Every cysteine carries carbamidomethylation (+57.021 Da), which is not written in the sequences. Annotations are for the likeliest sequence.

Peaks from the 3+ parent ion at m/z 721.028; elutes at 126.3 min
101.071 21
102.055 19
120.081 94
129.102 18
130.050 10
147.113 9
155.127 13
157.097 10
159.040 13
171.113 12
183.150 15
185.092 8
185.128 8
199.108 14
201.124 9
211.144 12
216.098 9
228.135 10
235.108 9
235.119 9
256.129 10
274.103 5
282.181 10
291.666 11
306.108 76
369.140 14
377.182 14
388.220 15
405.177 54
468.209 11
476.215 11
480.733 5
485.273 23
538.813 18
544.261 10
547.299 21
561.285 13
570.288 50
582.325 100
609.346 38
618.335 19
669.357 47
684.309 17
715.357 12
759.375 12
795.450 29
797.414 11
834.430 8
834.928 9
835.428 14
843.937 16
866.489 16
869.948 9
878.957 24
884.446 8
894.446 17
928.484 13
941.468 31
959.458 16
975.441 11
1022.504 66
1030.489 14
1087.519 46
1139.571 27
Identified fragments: 147.113 y1 +K | 388.220 y4 +PGS | 485.273 y5 +P | 582.325 y6 +P | 291.666 y6²⁺ | 669.357 y7 +S | 797.414 y8 +Q | 884.446 y9 +S | 941.468 y10 +G | 1139.571 y12 +PT | 570.288 y12²⁺ | 878.957 y18²⁺ | 928.484 y19²⁺ +V | 159.040 b1 +(+43.01)-D | 306.108 b2 +F | 405.177 b3 +V | 476.215 b4 +A | 894.446 b8 | 1022.504 b9 +Q | 129.102 y1-H2O | 561.285 y12-H2O²⁺ | 834.430 y17-H2O²⁺ | 834.928 y17-NH3²⁺ | 869.948 y18-H2O²⁺ | 377.182 a3 | 715.357 precursor-NH3³⁺ | 157.097 internal SP-CO | 171.113 internal VA | 185.092 internal SP | 185.128 internal LA | 199.108 internal PT | 216.098 internal SQ | 235.119 internal PH | 256.129 internal PTG | 547.299 internal PHLAQ | 101.071 Q immonium | 120.081 F immonium | 835.428 y17-NH3²⁺+i
Proposed peptide: (+43.01)-DFVAPHLAQPTGSQSPPPGSK, 99%
Modified residues: carbamylation on the N-terminus | Calculated monoisotopic mass: 2160.0600 Da | Bonds covered: 14 of 20 | Precursor neutral mass: 2160.062 Da | Stretches of unproven order: P5-A8, P10-T11, P18-S20

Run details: Sample: Homo sapiens. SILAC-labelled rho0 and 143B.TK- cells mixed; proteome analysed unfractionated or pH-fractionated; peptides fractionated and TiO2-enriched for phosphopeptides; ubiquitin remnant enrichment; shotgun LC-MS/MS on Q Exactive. Sample conditions: material: cells; strain: 143B.TK- and its rho0 derivative (mixed); method: SILAC labelling, Q Exactive; silac mix: rho0 cells versus parental 143B.TK- cells. Peptides were generated by digestion with trypsin. Spectra were acquired by HCD fragmentation.